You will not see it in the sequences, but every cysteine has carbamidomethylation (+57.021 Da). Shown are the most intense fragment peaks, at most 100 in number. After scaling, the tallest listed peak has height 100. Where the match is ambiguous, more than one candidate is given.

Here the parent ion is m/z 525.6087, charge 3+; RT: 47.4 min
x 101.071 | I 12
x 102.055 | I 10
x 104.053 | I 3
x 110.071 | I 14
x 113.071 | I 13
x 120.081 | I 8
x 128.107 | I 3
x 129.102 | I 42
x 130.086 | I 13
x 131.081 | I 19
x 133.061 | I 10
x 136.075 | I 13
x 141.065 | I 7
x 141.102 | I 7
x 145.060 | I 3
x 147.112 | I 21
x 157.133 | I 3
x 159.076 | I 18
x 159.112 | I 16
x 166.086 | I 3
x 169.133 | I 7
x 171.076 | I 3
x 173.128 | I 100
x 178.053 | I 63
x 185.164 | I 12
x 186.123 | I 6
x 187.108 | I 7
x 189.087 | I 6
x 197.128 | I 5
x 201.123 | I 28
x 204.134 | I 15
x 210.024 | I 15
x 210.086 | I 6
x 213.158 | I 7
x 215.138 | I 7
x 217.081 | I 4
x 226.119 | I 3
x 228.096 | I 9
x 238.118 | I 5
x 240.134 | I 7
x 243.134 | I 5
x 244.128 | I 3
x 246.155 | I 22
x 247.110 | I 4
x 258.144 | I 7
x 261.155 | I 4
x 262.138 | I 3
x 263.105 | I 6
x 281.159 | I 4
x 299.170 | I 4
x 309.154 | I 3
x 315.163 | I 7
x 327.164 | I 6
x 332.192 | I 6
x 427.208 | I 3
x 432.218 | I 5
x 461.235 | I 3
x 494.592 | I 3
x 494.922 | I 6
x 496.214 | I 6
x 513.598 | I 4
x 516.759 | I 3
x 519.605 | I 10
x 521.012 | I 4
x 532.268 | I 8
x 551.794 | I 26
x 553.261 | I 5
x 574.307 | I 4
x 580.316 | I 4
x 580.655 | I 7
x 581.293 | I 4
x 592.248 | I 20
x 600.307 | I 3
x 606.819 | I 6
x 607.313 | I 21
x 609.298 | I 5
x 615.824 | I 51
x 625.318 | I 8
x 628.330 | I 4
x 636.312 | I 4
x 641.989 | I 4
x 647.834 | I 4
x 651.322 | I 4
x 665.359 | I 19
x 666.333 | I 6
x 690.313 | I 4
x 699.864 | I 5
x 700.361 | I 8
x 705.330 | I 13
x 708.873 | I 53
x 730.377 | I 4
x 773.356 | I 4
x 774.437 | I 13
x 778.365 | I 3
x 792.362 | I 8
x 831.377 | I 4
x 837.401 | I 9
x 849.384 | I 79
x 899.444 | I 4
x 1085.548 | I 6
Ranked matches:
1. GTSVQSVREVAEQGK: very high, 99%
PTMs: none
Formula: C64H111N21O25
Calculated monoisotopic mass: 1573.8060 Da
Bonds covered: 9 of 14
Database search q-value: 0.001
Organism: Homo sapiens
Termini: one end was not made by the enzyme
Assigned peaks: 147.112 y1 | 204.134 y2 | 332.192 y3 | 461.235 y4 | 532.268 y5 | 551.794 y10²⁺ | 615.824 y11²⁺ | 665.359 y12²⁺ | 708.873 y13²⁺ | 159.076 b2 | 129.102 y1-H2O | 130.086 y1-NH3 | 186.123 y2-H2O | 187.108 y2-NH3 | 315.163 y3-NH3 | 1085.548 y10-NH3 | 606.819 y11-H2O²⁺ | 607.313 y11-NH3²⁺ | 699.864 y13-H2O²⁺ | 700.361 y13-NH3²⁺ | 141.065 b2-H2O | 228.096 b3-H2O | 327.164 b4-H2O | 131.081 a2 | 519.605 precursor-H2O³⁺ | 101.071 immonium Q | 102.055 immonium E

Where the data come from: Material from Homo sapiens was analysed. Conditions of this sample: material: brain; extract: sarkosyl-insoluble fraction; method: label-free LC-MS/MS, Q Exactive Plus. Protease: trypsin. Fragment ions were generated by HCD.